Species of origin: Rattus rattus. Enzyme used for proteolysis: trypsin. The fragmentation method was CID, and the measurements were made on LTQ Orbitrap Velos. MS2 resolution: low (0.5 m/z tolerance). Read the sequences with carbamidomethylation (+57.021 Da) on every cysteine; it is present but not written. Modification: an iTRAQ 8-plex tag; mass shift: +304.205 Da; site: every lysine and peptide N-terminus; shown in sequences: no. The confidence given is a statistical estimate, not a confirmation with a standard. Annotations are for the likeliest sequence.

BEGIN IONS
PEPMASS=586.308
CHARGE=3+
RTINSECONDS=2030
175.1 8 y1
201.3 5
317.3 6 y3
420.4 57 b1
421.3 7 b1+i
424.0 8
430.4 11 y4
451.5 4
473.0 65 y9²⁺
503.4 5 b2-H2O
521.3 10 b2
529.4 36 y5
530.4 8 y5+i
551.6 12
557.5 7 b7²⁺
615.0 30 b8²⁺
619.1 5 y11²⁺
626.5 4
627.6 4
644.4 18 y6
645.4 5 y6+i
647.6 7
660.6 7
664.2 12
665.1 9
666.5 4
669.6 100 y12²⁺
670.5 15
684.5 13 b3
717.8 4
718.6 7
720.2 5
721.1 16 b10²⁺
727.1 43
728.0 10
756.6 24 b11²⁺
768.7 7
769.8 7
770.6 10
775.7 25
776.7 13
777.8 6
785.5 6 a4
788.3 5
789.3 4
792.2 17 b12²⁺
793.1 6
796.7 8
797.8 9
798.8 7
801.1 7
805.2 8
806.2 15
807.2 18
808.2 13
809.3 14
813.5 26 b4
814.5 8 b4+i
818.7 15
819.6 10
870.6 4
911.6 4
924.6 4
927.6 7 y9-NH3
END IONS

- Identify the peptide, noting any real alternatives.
  DTYEGSRDVLAAR
Probability correct: 0.99

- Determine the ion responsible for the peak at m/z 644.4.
  The ion y6 gives the peak at m/z 644.4; it corresponds to the last 6 residues (DVLAAR), charge 1+.

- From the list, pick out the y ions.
  y1, y3, y4, y5, y6, y9, y11 and y12.